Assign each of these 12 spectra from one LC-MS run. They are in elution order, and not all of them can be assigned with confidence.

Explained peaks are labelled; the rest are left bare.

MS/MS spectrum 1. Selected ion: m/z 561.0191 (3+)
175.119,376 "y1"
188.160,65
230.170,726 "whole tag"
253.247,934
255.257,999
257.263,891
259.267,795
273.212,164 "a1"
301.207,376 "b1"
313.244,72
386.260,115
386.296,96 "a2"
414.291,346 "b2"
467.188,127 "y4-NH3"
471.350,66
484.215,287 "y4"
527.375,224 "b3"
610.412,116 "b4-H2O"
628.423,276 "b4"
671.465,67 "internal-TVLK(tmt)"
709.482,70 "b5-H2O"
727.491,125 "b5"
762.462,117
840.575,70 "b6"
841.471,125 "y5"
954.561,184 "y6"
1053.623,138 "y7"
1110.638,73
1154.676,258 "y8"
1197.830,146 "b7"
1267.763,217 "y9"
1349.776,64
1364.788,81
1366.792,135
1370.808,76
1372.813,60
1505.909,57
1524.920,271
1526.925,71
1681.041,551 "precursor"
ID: (tmt)-AILTVLK(tmt)PD(-h2o)DR
Est. probability: 45%
Lower-ranked matches: (tmt)-AILTVLK(tmt)PDD(-h2o)R (confidence 45%)
Neutral mass: 1680.035 Da

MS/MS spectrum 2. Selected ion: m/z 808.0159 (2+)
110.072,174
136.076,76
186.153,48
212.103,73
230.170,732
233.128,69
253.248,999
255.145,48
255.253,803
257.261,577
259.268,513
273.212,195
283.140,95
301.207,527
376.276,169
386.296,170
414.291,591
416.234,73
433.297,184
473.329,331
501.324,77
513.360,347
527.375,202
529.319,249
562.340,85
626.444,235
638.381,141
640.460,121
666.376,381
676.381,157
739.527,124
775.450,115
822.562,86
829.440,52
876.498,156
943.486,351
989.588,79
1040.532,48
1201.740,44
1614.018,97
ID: no reliable match
Neutral mass: 1614.017 Da

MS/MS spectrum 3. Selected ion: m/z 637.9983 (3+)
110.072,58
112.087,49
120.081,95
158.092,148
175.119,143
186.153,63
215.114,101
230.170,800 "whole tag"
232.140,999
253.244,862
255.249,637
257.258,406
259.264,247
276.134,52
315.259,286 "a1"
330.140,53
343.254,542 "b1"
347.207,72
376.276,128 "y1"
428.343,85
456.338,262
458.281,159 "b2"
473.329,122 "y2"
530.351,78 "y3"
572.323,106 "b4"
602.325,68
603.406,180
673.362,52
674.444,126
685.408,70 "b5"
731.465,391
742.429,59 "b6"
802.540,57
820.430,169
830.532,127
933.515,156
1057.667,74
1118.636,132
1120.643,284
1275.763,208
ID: [+229.1629]-LN[+0.9840]GGLGTTMGC[+45.9877]TGPK[+229.1629]
Est. probability: 90%
Neutral mass: 1910.973 Da

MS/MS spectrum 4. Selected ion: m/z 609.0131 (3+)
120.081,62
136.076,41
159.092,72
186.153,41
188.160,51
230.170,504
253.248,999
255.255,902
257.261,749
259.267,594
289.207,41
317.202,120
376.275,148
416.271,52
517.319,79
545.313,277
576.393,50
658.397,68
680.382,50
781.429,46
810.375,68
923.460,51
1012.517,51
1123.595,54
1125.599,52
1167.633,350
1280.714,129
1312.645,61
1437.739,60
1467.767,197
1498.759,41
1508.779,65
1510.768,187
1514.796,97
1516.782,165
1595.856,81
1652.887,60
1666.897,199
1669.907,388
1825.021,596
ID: no confident match
Neutral mass: 1824.017 Da

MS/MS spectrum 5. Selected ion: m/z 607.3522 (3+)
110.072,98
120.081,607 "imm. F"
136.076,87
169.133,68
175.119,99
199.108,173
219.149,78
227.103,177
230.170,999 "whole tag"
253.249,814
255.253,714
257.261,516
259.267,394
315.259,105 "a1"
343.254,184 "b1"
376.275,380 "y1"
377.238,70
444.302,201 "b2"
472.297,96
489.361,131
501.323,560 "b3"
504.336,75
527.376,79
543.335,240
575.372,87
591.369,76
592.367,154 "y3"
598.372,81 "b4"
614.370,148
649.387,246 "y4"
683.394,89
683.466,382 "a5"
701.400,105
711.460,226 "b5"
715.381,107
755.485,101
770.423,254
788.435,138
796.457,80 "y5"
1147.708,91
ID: (tmt)-LTGPIPESFGS(-h2o)FK(tmt)
Est. probability: 85%
Molecular formula: C81[13C]8H136N16[15N]2O22 | Precursor error: +3.4 ppm | Bonds covered: 9 of 12 | Neutral mass: 1819.035 Da | Order not shown by the fragments: P6-S8, S11-F12

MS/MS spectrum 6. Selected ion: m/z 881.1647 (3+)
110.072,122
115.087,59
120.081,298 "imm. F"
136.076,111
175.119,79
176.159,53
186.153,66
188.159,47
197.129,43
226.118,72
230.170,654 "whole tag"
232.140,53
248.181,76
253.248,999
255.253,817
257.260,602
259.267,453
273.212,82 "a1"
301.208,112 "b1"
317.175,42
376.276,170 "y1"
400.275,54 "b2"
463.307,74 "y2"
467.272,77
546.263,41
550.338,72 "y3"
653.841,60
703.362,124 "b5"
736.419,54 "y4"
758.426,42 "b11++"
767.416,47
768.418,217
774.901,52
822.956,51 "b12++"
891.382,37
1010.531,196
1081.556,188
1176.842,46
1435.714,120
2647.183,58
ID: (tmt)-AVGMDLEGGK(tmt)VEFLWSSK(tmt) picked at isotope +1
Est. probability: 98%
Molecular formula: C112[13C]12H197N24[15N]3O33S | Bonds covered: 9 of 17 | Neutral mass: 2640.472 Da (M+1 peak) | Order not shown by the fragments: G3-D5, L6-V11, F13-L14

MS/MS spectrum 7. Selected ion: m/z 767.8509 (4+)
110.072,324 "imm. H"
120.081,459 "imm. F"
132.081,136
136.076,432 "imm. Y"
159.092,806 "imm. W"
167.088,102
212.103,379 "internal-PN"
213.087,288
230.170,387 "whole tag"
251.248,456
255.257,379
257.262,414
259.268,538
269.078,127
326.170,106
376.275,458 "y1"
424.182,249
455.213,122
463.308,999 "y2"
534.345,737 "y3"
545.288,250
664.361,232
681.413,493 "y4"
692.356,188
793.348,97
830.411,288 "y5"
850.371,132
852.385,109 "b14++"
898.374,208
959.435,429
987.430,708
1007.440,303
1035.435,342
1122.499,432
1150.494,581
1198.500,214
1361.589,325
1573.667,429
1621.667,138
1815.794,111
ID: [+229.1629]-GSGTFC[+45.9877]GHYPNPD[-18.0106]IEYGWC[+45.9877]FASK[+229.1629]
Est. probability: 10%
Lower-ranked matches: [+229.1629]-GSGT[-18.0106]FC[+45.9877]GHYPNPDIEYGWC[+45.9877]FASK[+229.1629] (confidence 10%); [+229.1629]-GS[-18.0106]GTFC[+45.9877]GHYPNPDIEYGWC[+45.9877]FASK[+229.1629] (confidence 10%)
Neutral mass: 3067.374 Da

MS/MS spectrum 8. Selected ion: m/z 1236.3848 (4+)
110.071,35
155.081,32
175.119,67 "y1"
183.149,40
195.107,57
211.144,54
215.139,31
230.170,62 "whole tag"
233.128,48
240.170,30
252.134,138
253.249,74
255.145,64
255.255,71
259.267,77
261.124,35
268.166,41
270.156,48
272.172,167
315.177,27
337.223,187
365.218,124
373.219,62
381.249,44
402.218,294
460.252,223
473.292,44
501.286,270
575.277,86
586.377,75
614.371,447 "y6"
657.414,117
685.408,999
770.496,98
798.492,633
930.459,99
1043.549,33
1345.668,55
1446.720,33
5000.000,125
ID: (tmt)-DENLFLN(deam)WPLM(ox)SSIIVYSIFSLYNVAYQEVFSLWVVSPGR
Est. probability: 10%
Lower-ranked matches: (tmt)-DENLFLNWPLM(ox)SSIIVYSIFSLYN(deam)VAYQEVFSLWVVSPGR (confidence 10%); (tmt)-DEN(deam)LFLNWPLM(ox)SSIIVYSIFSLYNVAYQEVFSLWVVSPGR (confidence 5%)
Neutral mass: 4941.510 Da

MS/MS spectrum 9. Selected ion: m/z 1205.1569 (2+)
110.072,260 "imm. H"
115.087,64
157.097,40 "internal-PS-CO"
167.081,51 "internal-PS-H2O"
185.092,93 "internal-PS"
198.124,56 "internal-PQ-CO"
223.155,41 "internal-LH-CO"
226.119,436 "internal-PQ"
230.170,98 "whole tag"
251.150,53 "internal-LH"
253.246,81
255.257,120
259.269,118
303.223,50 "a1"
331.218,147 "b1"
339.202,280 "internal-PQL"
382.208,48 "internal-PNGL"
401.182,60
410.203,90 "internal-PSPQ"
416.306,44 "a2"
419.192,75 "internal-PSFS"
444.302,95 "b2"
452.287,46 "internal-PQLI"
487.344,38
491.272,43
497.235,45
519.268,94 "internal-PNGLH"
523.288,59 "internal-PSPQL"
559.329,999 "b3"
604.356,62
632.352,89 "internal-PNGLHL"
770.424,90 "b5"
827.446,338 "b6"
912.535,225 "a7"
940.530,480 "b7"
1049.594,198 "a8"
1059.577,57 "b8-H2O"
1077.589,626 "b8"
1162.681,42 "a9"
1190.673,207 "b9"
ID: (tmt)-TIDPNGLHLPSFSPSPQLIF
Est. probability: 90%
Molecular formula: C110[13C]4H174N25[15N]O31 | Precursor error: +2.1 ppm | Bonds covered: 8 of 19 | Neutral mass: 2408.299 Da | Order not shown by the fragments: P4-N5, P10-F20

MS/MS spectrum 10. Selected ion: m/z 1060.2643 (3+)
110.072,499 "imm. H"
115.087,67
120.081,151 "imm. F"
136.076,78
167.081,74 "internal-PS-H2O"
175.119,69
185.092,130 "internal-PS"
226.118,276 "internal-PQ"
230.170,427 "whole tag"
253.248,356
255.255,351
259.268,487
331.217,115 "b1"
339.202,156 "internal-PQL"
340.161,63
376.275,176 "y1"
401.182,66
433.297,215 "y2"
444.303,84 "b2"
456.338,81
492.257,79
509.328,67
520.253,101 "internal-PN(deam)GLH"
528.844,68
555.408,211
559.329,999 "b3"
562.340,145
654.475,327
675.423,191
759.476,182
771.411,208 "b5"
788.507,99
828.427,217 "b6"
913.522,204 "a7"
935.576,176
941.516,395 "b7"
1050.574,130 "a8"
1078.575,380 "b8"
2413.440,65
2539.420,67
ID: (tmt)-TIDPN(deam)GLHLPSFSPSPQLIFIIQGK(tmt)
Est. probability: 85%
Molecular formula: C143[13C]8H238N32[15N]2O40 | Precursor error: -4.2 ppm | Bonds covered: 9 of 24 | Neutral mass: 3177.771 Da | Order not shown by the fragments: P4-N5, L9-Q23

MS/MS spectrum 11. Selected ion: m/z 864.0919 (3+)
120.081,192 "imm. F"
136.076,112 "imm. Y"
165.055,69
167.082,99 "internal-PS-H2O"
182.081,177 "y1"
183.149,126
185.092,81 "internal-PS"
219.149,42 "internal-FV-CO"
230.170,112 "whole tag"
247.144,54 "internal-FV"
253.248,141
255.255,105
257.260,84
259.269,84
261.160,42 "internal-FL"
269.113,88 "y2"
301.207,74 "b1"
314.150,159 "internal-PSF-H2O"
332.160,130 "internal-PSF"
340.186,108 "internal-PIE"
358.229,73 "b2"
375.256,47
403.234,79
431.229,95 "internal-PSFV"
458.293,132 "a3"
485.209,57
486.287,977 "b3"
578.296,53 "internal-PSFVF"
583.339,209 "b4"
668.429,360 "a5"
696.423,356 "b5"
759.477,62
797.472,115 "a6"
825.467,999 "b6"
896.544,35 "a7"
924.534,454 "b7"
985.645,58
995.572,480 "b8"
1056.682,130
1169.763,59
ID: [+229.1629]-AGQPIEVAPSFVFLASNQC[+45.9877]SSY
Est. probability: 90%
Neutral mass: 2589.254 Da

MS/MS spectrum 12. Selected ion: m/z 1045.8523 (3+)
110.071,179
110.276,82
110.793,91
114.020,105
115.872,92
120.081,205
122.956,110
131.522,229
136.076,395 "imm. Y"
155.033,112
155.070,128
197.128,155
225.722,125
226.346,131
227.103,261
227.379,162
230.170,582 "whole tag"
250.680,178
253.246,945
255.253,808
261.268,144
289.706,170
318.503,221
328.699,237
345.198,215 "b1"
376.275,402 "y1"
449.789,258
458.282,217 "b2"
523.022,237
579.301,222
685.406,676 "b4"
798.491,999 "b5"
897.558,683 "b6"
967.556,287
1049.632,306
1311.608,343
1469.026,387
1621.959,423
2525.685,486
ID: [+229.1629]-DILNLVYIC[+45.9877]EC[+45.9877]N[+0.9840]GLPEVAEYWK[+229.1629]
Est. probability: 60%
Lower-ranked matches: [+229.1629]-DILNLVYIC[+45.9877]EC[+45.9877]NGLPEVAEYWK[+229.1629] picked at isotope +1 (confidence 15%)
Neutral mass: 3134.535 Da

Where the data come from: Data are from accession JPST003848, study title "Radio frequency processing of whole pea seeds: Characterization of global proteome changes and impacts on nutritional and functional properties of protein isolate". Organism(s): Lathyrus oleraceus subsp. oleraceus. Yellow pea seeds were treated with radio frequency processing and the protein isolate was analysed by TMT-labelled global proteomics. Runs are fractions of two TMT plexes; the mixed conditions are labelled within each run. Experimental condition: material: seed protein isolate. Digest: trypsin. Acquired on Q Exactive.